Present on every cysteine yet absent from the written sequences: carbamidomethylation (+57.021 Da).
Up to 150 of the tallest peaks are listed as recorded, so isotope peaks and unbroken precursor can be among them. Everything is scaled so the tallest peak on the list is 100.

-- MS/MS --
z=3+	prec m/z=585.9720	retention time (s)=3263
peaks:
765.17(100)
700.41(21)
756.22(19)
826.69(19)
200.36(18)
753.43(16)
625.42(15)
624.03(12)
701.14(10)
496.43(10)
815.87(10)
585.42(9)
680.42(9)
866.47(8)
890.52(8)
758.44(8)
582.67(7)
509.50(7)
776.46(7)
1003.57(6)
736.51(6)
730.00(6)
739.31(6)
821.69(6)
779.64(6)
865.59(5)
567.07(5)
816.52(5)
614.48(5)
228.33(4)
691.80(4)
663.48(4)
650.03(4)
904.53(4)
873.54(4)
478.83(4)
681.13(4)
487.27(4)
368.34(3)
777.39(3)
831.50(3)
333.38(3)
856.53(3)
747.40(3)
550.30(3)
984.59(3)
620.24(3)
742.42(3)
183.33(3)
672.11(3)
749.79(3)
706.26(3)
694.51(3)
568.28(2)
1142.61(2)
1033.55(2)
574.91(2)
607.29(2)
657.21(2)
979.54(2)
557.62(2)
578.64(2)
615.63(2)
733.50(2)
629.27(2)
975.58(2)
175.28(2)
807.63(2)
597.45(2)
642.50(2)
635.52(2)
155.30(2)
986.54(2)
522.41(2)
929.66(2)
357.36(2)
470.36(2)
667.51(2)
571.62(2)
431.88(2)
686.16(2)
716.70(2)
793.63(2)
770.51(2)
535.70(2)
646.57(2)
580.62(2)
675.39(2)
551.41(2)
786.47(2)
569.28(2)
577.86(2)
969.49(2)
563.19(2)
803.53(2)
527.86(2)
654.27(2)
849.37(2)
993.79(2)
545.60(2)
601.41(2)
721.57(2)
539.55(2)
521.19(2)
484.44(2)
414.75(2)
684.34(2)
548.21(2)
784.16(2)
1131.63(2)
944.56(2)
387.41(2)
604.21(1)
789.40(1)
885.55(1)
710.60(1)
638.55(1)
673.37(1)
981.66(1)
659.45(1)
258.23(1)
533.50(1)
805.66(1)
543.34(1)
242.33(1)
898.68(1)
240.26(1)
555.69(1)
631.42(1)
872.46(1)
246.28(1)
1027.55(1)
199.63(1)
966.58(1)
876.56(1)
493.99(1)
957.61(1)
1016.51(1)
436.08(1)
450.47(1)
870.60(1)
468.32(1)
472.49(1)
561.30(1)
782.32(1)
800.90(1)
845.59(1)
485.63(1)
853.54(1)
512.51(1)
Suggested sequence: NIETRYLLQEYSAR - near certain
Mods: none
Formula: C77H122N22O25
Bond coverage: 11 of 13
Protein: Myomesin-2 (MYOM2, A0A6J0SPQ0)
Location: 22-35
Protein's organism: Pogona vitticeps
Peak identities: y12 2+ at 765.17, y11 2+ at 700.41, b12 2+ or y12-H2O 2+ at 756.22, y6 at 753.43, y5 at 625.42, y4 at 496.43, y7 at 866.47, b7 at 890.52, b8 at 1003.57, b5 at 614.48, y10 2+ at 650.03, b7-NH3 at 873.54, y3 at 333.38, y9 at 1142.61, y5-H2O at 607.29, y8 at 979.54, b5 13C at 615.63, y1 at 175.28

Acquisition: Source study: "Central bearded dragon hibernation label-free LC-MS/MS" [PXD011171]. The sample is from Pogona vitticeps. The proteins underwent trypsin digestion. Tandem mass spectra were obtained on Orbitrap Fusion Lumos. The fragment scans are low resolution (about ±0.5 m/z).